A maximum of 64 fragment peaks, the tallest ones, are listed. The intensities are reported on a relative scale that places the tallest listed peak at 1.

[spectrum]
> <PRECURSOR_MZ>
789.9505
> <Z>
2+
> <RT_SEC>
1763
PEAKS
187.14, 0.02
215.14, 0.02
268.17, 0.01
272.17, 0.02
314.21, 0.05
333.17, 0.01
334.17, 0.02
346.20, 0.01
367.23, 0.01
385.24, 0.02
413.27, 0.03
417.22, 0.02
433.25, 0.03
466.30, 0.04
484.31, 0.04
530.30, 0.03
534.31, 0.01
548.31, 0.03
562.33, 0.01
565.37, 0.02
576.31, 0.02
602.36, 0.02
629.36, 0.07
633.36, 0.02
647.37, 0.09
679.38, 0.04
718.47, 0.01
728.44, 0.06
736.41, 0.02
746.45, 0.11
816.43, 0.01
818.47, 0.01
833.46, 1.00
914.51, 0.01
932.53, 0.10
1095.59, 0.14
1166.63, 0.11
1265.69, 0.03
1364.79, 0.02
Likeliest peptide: TIVVAYVPGPPVNPR
Confidence: 0.99
Mods: none | Mass error: -4.1 ppm | Share of listed intensity explained: 88% | Protein's organism: Dicentrarchus labrax | Stretches of unproven order: T1-I2, P10-N13, P14-R15
Peak annotations:
* 187.14 = a2+
* 215.14 = b2+
* 272.17 = y2+
* 314.21 = b3+
* 334.17 = int VAY
* 413.27 = b4+
* 466.30 = b5-H2O+
* 484.31 = b5+
* 629.36 = b6-H2O+
* 633.36 = y12++
* 647.37 = b6+
* 679.38 = y6+
* 728.44 = b7-H2O+
* 736.41 = y7+
* 746.45 = b7+
* 816.43 = y8-NH3+
* 833.46 = y8+
* 932.53 = y9+
* 1095.59 = y10+
* 1166.63 = y11+
* 1265.69 = y12+
* 1364.79 = y13+

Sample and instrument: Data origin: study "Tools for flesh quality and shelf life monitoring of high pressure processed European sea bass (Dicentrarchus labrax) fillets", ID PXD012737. The analysed material came from Dicentrarchus labrax. Experimental condition: run type: pooled QC. Proteins were digested with trypsin. The mass spectrometer was TripleTOF 5600.